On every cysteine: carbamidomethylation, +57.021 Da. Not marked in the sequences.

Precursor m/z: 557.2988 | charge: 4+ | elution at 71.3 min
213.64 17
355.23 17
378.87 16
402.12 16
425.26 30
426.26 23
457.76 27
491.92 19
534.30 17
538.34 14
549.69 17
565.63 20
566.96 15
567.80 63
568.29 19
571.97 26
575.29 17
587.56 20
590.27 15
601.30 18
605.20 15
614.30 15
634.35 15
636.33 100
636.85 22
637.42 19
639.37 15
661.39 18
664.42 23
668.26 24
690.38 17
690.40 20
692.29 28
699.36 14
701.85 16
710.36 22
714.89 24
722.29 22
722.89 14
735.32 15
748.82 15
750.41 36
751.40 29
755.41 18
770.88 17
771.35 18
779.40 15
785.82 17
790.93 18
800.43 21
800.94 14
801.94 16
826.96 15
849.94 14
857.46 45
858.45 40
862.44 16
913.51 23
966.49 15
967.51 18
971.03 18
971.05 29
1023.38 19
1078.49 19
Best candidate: TGELINTLLHHCEAVLHLR
Estimated probability: 0.45
Competing matches: TGELLNTLLHHCEAVLHLR, probability 0.45
Leucine and isoleucine cannot be told apart here.
Precursor neutral mass: 2225.166 Da
Fragment matches under the best match:
425.26,y3
538.34,y4
637.42,y5
567.80,y9^2
378.87,y9^3
636.33,y10^2
913.51,y15^2
790.93,y13-H2O^2

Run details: Taxon: Adineta vaga. Sample details: material: whole animal soluble protein extract. Protease: trypsin. Measurements were performed with timsTOF Pro as the instrument.